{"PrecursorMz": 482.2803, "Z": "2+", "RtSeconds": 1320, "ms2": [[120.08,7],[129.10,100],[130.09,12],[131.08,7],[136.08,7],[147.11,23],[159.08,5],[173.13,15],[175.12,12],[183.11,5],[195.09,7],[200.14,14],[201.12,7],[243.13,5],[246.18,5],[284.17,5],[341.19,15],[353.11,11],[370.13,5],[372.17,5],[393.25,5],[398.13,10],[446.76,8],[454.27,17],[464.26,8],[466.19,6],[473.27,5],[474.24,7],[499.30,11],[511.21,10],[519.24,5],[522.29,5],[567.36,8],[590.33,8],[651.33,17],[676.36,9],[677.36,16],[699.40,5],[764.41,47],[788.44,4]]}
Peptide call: AKIEEFVK
Posterior probability: 99%
Could also be: none
Calculated monoisotopic mass: 962.5437 Da; Precursor error: +2.5 ppm; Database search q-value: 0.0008; From protein: glutamate synthase (NADH) (CELE_W07E11.1, K8F7V7)
Peak labels: {"y1": 147.11, "y2": 246.18, "y3": 393.25, "y4": 522.29, "y5": 651.33, "y6": 764.41, "y7++": 446.76, "b2": 200.14, "y1-H2O": 129.10, "y1-NH3": 130.09, "b2-NH3": 183.11, "precursor-H2O++": 473.27, "internal IEE": 372.17, "immonium F": 120.08}

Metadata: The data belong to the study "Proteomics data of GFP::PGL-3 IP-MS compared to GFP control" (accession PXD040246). Biological source: Caenorhabditis elegans. The sample: material: embryos; treatment: heat stress (26 °C); extract: GFP-Trap immunoprecipitation. Proteins were cut into peptides with trypsin. Fragmentation: HCD; instrument: Orbitrap Exploris 480.